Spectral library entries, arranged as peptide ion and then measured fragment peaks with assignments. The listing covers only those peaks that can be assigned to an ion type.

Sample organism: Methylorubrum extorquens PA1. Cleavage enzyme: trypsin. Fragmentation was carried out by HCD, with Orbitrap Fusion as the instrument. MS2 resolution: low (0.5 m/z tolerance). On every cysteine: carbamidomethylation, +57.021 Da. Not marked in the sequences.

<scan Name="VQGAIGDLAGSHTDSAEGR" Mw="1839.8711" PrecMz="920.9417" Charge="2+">
<x>228.1 232.1 285.1 356.2 361.3 414.2 441.2 519.2 526.3 687.1 735.3 743.6 778.9 807.5 825.4 871.6 872.5 882.5 912.2 959.5 1016.5 1017.4 1087.5 1200.7 1322.7 1372.7 1373.6 1485.8 1609.7 1613.8</x>
<height>25 41 58 66 15 22 14 58 13 40 27 37 13 59 9 22 29 14 81 20 89 21 75 50 16 100 35 16 11 9</height>
<label>"b2" "y2" "b3" "b4" "y3" "y4-H2O" "a5" "y5" "b6" "y14(2+)" "y7" "y15(2+)" "y16(2+)" "y17(2+)" "b9" "y18(2+)" "y8" "b10" "precursor-H2O(2+)" "y9" "y10" "y10+i" "y11" "y12" "b14" "y14" "y14+i" "y15" "b17" "y17"</label>
</scan>
Estimated confidence: secure